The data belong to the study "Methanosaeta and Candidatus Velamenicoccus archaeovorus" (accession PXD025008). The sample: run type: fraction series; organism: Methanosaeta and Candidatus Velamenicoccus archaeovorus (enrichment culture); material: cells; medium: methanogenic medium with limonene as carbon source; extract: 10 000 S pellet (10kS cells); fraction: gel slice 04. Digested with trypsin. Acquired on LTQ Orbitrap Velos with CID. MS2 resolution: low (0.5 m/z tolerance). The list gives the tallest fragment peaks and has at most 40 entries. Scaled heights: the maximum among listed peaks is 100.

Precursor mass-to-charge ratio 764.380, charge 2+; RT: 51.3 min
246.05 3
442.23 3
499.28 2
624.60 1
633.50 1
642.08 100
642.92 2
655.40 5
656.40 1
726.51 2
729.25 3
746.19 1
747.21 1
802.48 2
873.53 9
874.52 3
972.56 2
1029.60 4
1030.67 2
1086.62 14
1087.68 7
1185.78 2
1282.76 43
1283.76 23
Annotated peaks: y6 at 726.51; y7 at 873.53; y8 at 972.56; y9 at 1029.60; y10 at 1086.62; y12 at 1282.76; y12 2+ at 642.08; y13 2+ at 729.25; b2 at 246.05; b4 at 442.23; b5 at 499.28; b7 at 655.40; b8 at 802.48; b7 isotope at 656.40; y7 isotope at 874.52; y9 isotope at 1030.67; y10 isotope at 1087.68; y12 isotope at 1283.76
Possible peptides:
1. AC[Propionamide]PVGGVFTYDSLK: 0.99
Modifications: propionamide on C2
Theoretical neutral mass: 1526.7439 Da
Matched intensity: 96%
Bonds covered: 7 of 13
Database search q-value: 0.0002
Observed mass: 1526.745 Da